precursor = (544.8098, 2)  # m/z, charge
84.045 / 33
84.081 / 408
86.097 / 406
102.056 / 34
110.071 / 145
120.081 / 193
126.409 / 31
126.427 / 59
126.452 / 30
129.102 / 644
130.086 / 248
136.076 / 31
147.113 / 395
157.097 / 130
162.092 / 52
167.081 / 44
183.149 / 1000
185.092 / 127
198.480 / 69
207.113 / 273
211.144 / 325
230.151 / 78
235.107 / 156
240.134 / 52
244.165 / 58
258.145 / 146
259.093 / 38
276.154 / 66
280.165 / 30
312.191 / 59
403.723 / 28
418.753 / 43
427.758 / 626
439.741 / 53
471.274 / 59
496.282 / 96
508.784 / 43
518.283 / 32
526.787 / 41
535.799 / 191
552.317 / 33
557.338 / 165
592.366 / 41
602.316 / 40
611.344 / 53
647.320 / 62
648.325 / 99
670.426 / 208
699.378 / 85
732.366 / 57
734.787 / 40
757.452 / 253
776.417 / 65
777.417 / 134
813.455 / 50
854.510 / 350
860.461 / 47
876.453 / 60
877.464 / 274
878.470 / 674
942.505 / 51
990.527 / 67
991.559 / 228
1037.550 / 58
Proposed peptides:
1. FSPSLANKPK, almost certain, 99%
Calculated monoisotopic mass: 1087.6026 Da
Precursor error: +2.3 ppm
Matched intensity: 48%
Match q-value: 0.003
Neutral mass: 1087.605 Da
Order not shown by the fragments: A6-K8
Peaks accounted for: 129.102 (y1-H2O) | 427.758 (y8++) | 84.081 (immonium K-NH3) | 86.097 (immonium L/I) | 147.113 (y1) | 854.510 (y8) | 207.113 (a2) | 757.452 (y7) | 130.086 (y1-NH3) | 670.426 (y6) | 120.081 (immonium F) | 535.799 (p-H2O++) | 557.338 (y5) | 235.107 (b2) | 471.274 (y9++) | 244.165 (y2) | 942.505 (b9) | 418.753 (y8-H2O++)

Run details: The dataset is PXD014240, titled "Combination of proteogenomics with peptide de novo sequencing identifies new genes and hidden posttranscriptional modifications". Species: Sordaria macrospora. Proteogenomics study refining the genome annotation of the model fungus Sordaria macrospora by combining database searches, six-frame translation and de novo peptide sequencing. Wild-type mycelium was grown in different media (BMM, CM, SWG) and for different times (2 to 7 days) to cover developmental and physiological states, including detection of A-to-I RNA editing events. Sample conditions: strain: R19027 (wild type); genotype: wild type; genome: PRJNA391581; material: mycelium; time: 7 days; medium: BMM liquid medium; method: trypsin digestion, pH 8. The digest was prepared with trypsin.